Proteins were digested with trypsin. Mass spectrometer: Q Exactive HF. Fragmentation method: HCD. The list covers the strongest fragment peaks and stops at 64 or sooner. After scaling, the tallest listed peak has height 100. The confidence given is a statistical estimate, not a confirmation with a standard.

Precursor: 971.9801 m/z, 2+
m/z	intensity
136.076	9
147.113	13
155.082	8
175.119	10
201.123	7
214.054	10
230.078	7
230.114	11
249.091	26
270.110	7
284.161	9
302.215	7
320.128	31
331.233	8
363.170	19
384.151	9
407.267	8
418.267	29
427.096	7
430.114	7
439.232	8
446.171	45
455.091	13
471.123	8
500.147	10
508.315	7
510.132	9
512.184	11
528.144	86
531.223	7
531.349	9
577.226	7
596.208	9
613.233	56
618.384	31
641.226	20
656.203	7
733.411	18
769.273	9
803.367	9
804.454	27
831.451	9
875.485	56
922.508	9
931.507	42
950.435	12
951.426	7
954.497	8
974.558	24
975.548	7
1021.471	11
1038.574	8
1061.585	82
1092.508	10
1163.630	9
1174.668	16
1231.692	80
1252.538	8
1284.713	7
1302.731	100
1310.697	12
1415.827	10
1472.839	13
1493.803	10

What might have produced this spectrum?
TM[Oxidation]AC[Trioxidation]GIAGLSVAADSLSAIK, 90%

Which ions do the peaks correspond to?
y1 at 147.113 | int LS at 201.123 | b2 at 249.091 | b3 at 320.128 | y3 at 331.233 | y4 at 418.267 | int M[Oxidation]AC[Trioxidation]G at 427.096 | b4 at 471.123 | a5 at 500.147 | b5-H2O at 510.132 | b5 at 528.144 | y5 at 531.349 | b6-CH4SO at 577.226 | a6 at 613.233 | y6 at 618.384 | b6 at 641.226 | y7 at 733.411 | y8 at 804.454 | y9 at 875.485 | y10 at 974.558 | y11 at 1061.585 | y12 at 1174.668 | y13 at 1231.692 | y14-H2O at 1284.713 | y14 at 1302.731 | y15 at 1415.827 | y16 at 1472.839